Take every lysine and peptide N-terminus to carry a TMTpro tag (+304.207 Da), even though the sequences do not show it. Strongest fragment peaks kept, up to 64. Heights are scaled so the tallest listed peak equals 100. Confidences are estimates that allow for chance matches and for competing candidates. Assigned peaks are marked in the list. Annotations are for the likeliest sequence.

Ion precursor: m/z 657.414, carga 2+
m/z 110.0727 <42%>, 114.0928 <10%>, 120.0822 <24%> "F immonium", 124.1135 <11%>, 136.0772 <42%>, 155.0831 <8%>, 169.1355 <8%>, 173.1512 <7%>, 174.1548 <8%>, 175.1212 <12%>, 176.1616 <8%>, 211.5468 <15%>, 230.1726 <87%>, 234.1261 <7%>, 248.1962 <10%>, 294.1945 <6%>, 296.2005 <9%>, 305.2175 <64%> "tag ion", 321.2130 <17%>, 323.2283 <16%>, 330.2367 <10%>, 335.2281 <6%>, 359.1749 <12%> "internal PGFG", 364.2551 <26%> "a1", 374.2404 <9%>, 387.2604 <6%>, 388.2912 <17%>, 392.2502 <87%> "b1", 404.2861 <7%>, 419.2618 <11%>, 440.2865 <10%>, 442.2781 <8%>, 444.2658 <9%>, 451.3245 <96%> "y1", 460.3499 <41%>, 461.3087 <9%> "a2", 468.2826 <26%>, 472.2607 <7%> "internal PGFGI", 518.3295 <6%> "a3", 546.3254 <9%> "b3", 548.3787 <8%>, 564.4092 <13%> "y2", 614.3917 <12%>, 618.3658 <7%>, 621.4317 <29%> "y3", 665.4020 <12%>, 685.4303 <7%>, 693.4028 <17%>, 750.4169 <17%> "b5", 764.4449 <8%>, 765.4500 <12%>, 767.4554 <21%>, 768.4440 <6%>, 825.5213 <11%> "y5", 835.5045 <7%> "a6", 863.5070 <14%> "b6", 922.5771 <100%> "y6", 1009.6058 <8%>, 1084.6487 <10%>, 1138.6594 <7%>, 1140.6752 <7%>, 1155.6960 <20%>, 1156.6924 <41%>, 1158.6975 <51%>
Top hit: SPGFGIK
Confidence in the match: 99%
Runners-up: none
Modifications: only the fixed ones
Elemental formula: C49[13C]14H102N10[15N]4O15
Explained intensity: 42%
Bonds covered: 6 of 6
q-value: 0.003
Protein match: Pre-mRNA-processing factor 40 homolog B (Prpf40b, Q80W14)
Organism: Mus musculus
Observed mass: 1312.813 Da

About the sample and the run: The sample analysed here came from Mus musculus. The sample: material: whole brain. The protease here was trypsin. Setup: Q Exactive HF-X, HCD.